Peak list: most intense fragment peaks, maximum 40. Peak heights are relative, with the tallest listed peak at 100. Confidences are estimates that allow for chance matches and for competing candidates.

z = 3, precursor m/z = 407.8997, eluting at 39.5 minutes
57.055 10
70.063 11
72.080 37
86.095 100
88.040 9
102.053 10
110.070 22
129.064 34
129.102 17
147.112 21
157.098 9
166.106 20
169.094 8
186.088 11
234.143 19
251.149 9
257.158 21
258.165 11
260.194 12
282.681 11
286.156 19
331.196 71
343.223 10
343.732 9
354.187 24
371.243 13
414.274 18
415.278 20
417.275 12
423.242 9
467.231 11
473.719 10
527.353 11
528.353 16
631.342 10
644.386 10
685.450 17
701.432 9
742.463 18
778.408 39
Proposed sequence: VLHELDALPSK
Chance of being right: 99%
Not ruled out: none
Mods: none
Calculated mass: 1220.6765 Da
Error: +0.6 ppm
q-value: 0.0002
Source protein: Glutamate decarboxylase (L484_007798, W9REF8)
Protein positions: 303-313
Precursor neutral mass: 1220.677 Da
Order not shown by the fragments: V1-D6
Peak identities: 147.112 -> y1 +K, 234.143 -> y2 +S, 331.196 -> y3 +P, 166.106 -> y3++, 258.165 -> y5++ +AL, 354.187 -> b6++, 778.408 -> b7 +A, 129.102 -> y1-H2O, 157.098 -> y3-H2O++, 251.149 -> int(LH), 70.063 -> imm(P), 72.080 -> imm(V), 86.095 -> imm(L/I), 88.040 -> imm(D), 102.053 -> imm(E), 110.070 -> imm(H)

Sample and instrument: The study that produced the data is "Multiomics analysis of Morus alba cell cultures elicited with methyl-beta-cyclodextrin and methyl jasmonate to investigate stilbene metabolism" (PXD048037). The sample was taken from Morus alba. The digestion used trypsin. Fragment spectra were generated by CID and measured on 6550 iFunnel Q-TOF LC/MS.